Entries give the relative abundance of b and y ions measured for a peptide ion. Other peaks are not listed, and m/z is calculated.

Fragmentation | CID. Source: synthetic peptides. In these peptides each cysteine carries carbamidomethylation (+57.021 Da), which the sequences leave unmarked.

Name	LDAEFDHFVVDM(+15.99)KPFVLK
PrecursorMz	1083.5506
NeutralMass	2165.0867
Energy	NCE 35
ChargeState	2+
 ProductMz     I(rel)        Ion
--------------------------------
  359.2653          2        y3+
  429.1980          5        b4+
  587.2824          1      b10++
  603.3865         30        y5+
  669.8781          2      y11++
  691.2933         13        b6+
  718.3135          1      b12++
  731.4814          6        y6+
  738.4076         21      y12++
  782.3610          4      b13++
  795.9211          7      y13++
  828.3522         24        b7+
  830.8875          2      b14++
  869.4553         12      y14++
  878.5168         67        y7+
  904.4216          4      b15++
  933.9766          9      y15++
  953.9558          8      b16++
  969.4951        100      y16++
  975.4207         45        b8+
  993.5438         31        y8+
 1010.4979         15      b17++
 1027.0085         10      y17++
 1074.4891         50        b9+
 1092.6122         13        y9+
 1173.5575         54       b10+
 1191.6805         30       y10+
 1288.5845         99       b11+
 1338.7490         23       y11+
 1435.6199         16       b12+
 1475.8079         29       y12+
 1563.7148         18       b13+
 1590.8348          6       y13+
 1807.8359          1       b15+
 1906.9044          2       b16+

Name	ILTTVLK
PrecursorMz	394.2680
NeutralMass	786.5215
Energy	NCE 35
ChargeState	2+
 ProductMz     I(rel)        Ion
--------------------------------
  147.1128          1        y1+
  227.1754         43        b2+
  328.2231          3        b3+
  460.3130          4        y4+
  561.3607        100        y5+
  674.4447         14        y6+

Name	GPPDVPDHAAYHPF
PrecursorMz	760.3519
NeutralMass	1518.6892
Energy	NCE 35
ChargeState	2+
 ProductMz     I(rel)        Ion
--------------------------------
  263.1390         19        y2+
  367.1612          7        b4+
  400.1979          4        y3+
  408.1878          1       b8++
  421.7008          2       y7++
  443.7063          2       b9++
  466.2296         41        b5+
  479.2143          1       y8++
  527.7407          5       y9++
  560.7565          5      b11++
  563.2824          5        b6+
  577.2749         14      y10++
  629.2860         56      b12++
  634.2984         13        y5+
  677.8124         11      b13++
  678.3093         13        b7+
  683.3148         19      y12++
  705.3355          6        y6+
  731.8411         22      y13++
  815.3682          5        b8+
  842.3944         16        y7+
  886.4053          7        b9+
  957.4213          9        y8+
 1054.4741        100        y9+
 1120.5059         13       b11+
 1153.5425         11       y10+
 1257.5647         58       b12+
 1268.5695          7       y11+
 1365.6222         15       y12+

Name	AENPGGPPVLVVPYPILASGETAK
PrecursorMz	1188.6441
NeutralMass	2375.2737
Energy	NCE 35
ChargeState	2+
 ProductMz     I(rel)        Ion
--------------------------------
  505.2617          5        y5+
  526.2256          1        b6+
  592.2937          4        y6+
  623.2784          1        b7+
  663.3308          5        y7+
  776.4149          6        y8+
  819.3995          8        b9+
  877.5085          1      y17++
  926.0350         59      y18++
  932.4836          8       b10+
  954.5457          3      y19++
  986.5517         15       y10+
 1031.5520        100       b11+
 1088.6042         21      y22++
 1130.6205         38       b12+
 1149.6150          7       y11+
 1153.1256          3      y23++
 1227.6732          1       b13+
 1246.6677         98       y12+
 1345.7362         46       y13+
 1390.7366          6       b14+
 1444.8046         19       y14+
 1557.8887         18       y15+
 1600.8734          3       b16+
 1713.9574          3       b17+
 1754.0099          3       y17+
 1784.9945          2       b18+
 1851.0626          5       y18+
 1908.0841          1       y19+

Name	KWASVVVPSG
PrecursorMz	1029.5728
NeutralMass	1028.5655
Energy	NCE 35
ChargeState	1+
 ProductMz     I(rel)        Ion
--------------------------------
  386.2187          1        b3+
  572.3191          6        b5+
  671.3875         12        b6+
  770.4559        100        b7+
  867.5087          2        b8+
  954.5407          4        b9+

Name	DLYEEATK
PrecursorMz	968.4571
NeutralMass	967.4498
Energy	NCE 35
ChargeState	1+
 ProductMz     I(rel)        Ion
--------------------------------
  319.1976         21        y3+
  392.1816         11        b3+
  448.2402         36        y4+
  521.2242         14        b4+
  577.2828         35        y5+
  650.2668         50        b5+
  721.3039         58        b6+
  740.3461         44        y6+
  822.3516         60        b7+
  853.4302        100        y7+

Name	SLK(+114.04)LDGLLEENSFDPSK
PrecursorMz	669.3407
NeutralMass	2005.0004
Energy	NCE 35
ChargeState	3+
 ProductMz     I(rel)        Ion
--------------------------------
  201.1234          4        b2+
  234.1448          5        y2+
  331.1976        100        y3+
  340.6661          1       y6++
  397.6876          7       y7++
  421.2425          6       b7++
  443.2613         40        b3+
  446.2245         60        y4+
  462.2089          8       y8++
  477.7846         33       b8++
  526.7302         27       y9++
  542.3058         42       b9++
  556.3453         32        b4+
  583.2722         51      y10++
  593.2930         83        y5+
  606.8271         76      b10++
  639.8143         13      y11++
  680.3250         51        y6+
  707.3646         42      b12++
  725.8384         21      y13++
  728.3937          9        b6+
  780.8989         41      b13++
  782.3805         40      y14++
  794.3679         68        y7+
  838.4123         99      b14++
  841.4778         66        b7+
  886.9387         10      b15++
  903.4494         37      y15++
  923.4105         47        y8+
  930.4547          8      b16++
  954.5618         50        b8+
  959.9915          4      y16++
 1052.4531         42        y9+
 1083.6045         18        b9+
 1165.5371          6       y10+
 1212.6471          5       b10+
 1326.6899          1       b11+

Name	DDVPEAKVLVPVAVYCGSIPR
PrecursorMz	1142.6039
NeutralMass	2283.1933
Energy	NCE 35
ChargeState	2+
 ProductMz     I(rel)        Ion
--------------------------------
  627.2620          3        b6+
  689.3399          1        y6+
  755.3570          2        b7+
  829.4766          2      y15++
  852.4033          5        y7+
  854.4254         10        b8+
  864.9951          5      y16++
  951.4717          4        y8+
  967.5095          8        b9+
  978.0428         20      y18++
 1022.5088          4        y9+
 1027.5770         36      y19++
 1066.5779         20       b10+
 1085.0905          9      y20++
 1121.5771          2       y10+
 1218.6300        100       y11+
 1262.6991          1       b12+
 1317.6984         22       y12+
 1430.7825         26       y13+
 1432.8046          5       b14+
 1529.8508         17       y14+
 1657.9458          4       y15+

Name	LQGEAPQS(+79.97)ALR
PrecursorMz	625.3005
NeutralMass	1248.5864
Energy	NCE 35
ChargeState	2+
 ProductMz     I(rel)        Ion
--------------------------------
  242.1499         40        b2+
  288.2030          5        y2+
  299.1714          6        b3+
  327.6522          5       y5++
  359.2401          9        y3+
  376.1786          3       y6++
  411.6971         12       y7++
  428.2140         29        b4+
  476.2184          3       y8++
  499.2511         26        b5+
  504.7291         10       y9++
  526.2385          7        y4+
  568.7584         20      y10++
  596.3038         16        b6+
  654.2971          6        y5+
  724.3624         14        b7+
  751.3499         90        y6+
  822.3870         71        y7+
  891.3608          3        b8+
  951.4296          3        y8+
  962.3979          2        b9+
 1008.4510        100        y9+
 1075.4819          8       b10+

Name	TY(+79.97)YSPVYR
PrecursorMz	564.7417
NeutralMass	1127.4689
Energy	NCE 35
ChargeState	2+
 ProductMz     I(rel)        Ion
--------------------------------
  175.1190          2        y1+
  338.1823          7        y2+
  345.0846         58        b2+
  437.2507          2        y3+
  508.1479         18        b3+
  534.3035         48        y4+
  595.1800         13        b4+
  621.3355         36        y5+
  784.3988        100        y6+
  791.3011          3        b6+
  954.3645          2        b7+
 1027.4285          4        y7+

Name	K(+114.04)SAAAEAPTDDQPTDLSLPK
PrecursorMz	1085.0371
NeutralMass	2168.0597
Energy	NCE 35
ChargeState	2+
 ProductMz     I(rel)        Ion
--------------------------------
  357.2496          2        y3+
  401.2143          3        b3+
  444.2816          4        y4+
  472.2514          5        b4+
  543.2885          9        b5+
  557.3657         13        y5+
  614.8064          2      y11++
  672.3926         20        y6+
  713.8566          1      y13++
  743.3682         46        b7+
  749.3752          1      y14++
  773.4404          1        y7+
  840.4210          2        b8+
  870.4931         23        y8+
  920.4521          2      y18++
  941.4687          3        b9+
  963.9682          2      y19++
  998.5517         13        y9+
 1056.4956         12       b10+
 1113.5786         15       y10+
 1171.5226         15       b11+
 1228.6056          5       y11+
 1299.5812         14       b12+
 1329.6532          3       y12+
 1426.7061        100       y13+
 1497.7432         47       y14+
 1612.7085         11       b15+
 1626.7858         14       y15+
 1697.8229         14       y16+
 1725.7926          6       b16+
 1768.8600          8       y17+
 1812.8246          5       b17+
 1839.8971          5       y18+
 1925.9087         18       b18+
 1926.9291          8       y19+

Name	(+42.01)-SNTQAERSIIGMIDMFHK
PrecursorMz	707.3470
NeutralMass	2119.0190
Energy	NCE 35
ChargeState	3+
 ProductMz     I(rel)        Ion
--------------------------------
  244.0928          1        b2+
  281.6440          2       y4++
  284.1717          4        y2+
  339.1574          1       y5++
  345.1405          8        b3+
  395.6995          8       y6++
  415.1936         11       b7++
  431.2401          6        y3+
  458.7096         13       b8++
  461.2197          9       y7++
  473.1991          6        b4+
  489.7304         32       y8++
  515.2516         14       b9++
  544.2361          7        b5+
  546.2725         55       y9++
  562.2806         26        y4+
  571.7936         18      b10++
  600.3044         26      b11++
  646.3305          2      y11++
  665.8246          7      b12++
  673.2787          5        b6+
  677.3076         41        y5+
  722.3666          3      b13++
  724.3810          9      y12++
  779.8801          3      b14++
  788.9023         10      y13++
  790.3916         48        y6+
  824.4209         35      y14++
  829.3799         10        b7+
  845.4004          2      b15++
  888.4502         19      y15++
  916.4119         41        b8+
  918.9346          5      b16++
  921.4321         25        y7+
  938.9741         10      y16++
  978.4536        100        y8+
  987.4641         28      b17++
  995.9955          2      y17++
 1029.4960         70        b9+
 1091.5376         50        y9+
 1142.5801         21       b10+
 1199.6014         13       b11+
 1330.6420          6       b12+